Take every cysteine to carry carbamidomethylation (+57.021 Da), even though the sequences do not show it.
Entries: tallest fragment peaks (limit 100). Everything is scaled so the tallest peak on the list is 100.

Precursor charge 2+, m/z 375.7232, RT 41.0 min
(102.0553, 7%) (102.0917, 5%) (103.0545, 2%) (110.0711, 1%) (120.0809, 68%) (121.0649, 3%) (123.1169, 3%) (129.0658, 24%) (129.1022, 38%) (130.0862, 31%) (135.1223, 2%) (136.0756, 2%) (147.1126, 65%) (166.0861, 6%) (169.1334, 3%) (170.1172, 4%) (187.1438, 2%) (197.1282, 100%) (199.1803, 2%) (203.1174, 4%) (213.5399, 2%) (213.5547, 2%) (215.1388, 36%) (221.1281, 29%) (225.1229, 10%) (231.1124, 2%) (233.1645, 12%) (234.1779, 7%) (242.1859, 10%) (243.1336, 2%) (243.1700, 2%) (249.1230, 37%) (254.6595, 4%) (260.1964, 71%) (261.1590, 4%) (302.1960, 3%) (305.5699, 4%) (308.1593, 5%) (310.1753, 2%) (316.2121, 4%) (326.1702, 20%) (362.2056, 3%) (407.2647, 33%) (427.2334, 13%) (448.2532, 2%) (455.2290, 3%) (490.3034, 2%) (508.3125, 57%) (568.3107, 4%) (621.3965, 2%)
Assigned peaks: none
Hits: no peptide assigned
Measured neutral mass: 749.432 Da

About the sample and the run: The sample is from Mus musculus. Experimental condition: treatment: pulsed SILAC heavy lysine diet. Protease for the digest: trypsin. The technique used to fragment the peptides was HCD.